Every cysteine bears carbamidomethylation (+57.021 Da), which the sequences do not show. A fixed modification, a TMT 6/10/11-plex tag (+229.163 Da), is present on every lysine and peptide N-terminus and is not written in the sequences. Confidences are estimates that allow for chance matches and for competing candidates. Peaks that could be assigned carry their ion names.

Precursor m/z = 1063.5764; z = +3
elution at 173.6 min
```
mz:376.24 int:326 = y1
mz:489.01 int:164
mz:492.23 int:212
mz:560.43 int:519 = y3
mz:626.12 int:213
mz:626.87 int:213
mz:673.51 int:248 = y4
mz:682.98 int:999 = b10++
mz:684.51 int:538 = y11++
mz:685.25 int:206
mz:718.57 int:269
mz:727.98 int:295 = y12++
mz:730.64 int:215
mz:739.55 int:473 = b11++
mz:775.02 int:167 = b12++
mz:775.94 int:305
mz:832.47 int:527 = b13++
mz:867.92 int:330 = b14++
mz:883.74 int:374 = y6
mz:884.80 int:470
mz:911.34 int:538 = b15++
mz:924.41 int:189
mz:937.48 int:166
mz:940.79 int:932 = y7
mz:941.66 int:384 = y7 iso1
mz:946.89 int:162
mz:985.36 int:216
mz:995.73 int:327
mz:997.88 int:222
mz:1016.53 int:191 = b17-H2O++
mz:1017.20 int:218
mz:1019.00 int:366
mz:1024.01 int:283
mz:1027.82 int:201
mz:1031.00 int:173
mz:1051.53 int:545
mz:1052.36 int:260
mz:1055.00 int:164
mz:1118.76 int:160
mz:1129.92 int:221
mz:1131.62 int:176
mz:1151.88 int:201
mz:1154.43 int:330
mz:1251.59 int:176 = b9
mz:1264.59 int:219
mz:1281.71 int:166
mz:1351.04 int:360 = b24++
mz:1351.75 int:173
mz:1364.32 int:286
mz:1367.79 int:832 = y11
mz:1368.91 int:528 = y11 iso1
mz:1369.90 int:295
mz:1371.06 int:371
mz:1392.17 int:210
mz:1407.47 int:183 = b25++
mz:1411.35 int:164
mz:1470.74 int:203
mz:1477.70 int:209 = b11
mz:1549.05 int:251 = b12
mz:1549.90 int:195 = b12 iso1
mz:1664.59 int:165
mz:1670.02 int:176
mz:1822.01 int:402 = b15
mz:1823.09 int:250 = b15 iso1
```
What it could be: {"CFGDLTEAQLLADASPMAQGPLLALK": 0.99}
Mods: only the fixed ones | Monoisotopic mass: 3187.7027 Da | Bonds covered: 13 of 25 | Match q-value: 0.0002 | Species: Paratrimastix pyriformis | Measured neutral mass: 3187.707 Da

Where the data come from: The sample comes from Paratrimastix pyriformis. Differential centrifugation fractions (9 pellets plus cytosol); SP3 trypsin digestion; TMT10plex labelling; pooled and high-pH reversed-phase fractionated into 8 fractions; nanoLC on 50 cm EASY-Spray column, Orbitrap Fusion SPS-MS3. The sample: material: cells; tmt channels: differential centrifugation subcellular fractions (LOPIT). The protein sample was treated with trypsin for digestion. The instrument was Orbitrap Fusion, and the fragmentation method was CID. The fragment scans are low resolution (about ±0.5 m/z).